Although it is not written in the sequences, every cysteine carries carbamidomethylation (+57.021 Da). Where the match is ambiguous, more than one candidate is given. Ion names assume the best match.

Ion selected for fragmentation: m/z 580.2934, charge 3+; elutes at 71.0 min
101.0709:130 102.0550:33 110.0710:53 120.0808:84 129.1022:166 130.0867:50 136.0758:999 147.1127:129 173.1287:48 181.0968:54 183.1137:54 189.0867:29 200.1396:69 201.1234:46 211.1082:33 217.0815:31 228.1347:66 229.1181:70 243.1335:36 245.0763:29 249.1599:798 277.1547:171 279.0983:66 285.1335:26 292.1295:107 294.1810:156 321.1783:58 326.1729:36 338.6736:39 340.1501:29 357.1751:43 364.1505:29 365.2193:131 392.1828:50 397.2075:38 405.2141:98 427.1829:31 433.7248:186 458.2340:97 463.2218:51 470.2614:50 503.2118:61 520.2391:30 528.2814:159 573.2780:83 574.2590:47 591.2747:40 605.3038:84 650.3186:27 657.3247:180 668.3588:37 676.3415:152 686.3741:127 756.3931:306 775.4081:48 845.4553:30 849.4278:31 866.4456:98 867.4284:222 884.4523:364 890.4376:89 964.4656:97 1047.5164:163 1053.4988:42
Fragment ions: 147.1127 = y1 +K | 321.1783 = y3 +SS | 458.2340 = y4 +H | 605.3038 = y5 +F | 676.3415 = y6 +A | 338.6736 = y6++ | 775.4081 = y7 +V | 890.4376 = y8 +D | 1053.4988 = y9 +Y | 686.3741 = b6 | 849.4278 = b7 +Y | 964.4656 = b8 +D | 129.1022 = y1-H2O | 130.0867 = y1-NH3 | 668.3588 = b6-H2O | 392.1828 = int(IYD) | 102.0550 = immonium E | 110.0710 = immonium H | 120.0808 = immonium F | 136.0758 = immonium Y
Sequences that fit: {"KLDESIYDVAFHSSK": "99%"}
PTMs: none
Share of listed intensity explained: 35%
Protein: Striatin-3 (STRN3, Q13033)

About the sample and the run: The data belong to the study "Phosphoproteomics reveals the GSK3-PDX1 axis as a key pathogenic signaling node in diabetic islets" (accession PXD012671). Species in the dataset: Homo sapiens and Mus musculus. Sample conditions: material: pancreatic islets. Protein cleavage by trypsin. Instrument: Q Exactive (fragmentation by HCD).